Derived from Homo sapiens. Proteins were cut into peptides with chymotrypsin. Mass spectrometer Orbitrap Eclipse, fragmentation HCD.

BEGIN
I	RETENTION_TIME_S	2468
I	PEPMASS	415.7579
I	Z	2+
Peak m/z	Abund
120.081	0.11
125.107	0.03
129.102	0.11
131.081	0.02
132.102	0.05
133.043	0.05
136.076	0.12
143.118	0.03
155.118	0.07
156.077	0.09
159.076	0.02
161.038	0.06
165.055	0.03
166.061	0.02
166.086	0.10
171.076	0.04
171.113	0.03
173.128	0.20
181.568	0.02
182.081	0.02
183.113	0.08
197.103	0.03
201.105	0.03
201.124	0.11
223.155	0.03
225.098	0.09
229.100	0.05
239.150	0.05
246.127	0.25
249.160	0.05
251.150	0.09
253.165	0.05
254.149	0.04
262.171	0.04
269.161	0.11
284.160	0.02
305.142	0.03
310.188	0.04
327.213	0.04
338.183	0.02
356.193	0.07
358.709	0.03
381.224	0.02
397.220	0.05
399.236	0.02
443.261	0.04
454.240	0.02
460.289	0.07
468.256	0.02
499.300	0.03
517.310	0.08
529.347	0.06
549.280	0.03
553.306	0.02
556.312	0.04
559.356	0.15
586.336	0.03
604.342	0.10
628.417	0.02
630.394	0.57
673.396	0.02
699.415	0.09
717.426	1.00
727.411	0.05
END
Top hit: LSAVRATL
P(correct): 0.60
Close rivals: LSTRQLL - 0.40
Precursor neutral mass: 829.501 Da
Peaks accounted for for the leading candidate: y1 132.102, y4 460.289, y5 559.356, y6 630.394, y7 717.426, b2 201.124, b7 699.415, y4-NH3 443.261, b2-H2O 183.113, b3-H2O 254.149, a2 173.128, internal SA-CO 131.081, internal AV-CO 143.118, internal SA 159.076, internal AV 171.113, internal AVR 327.213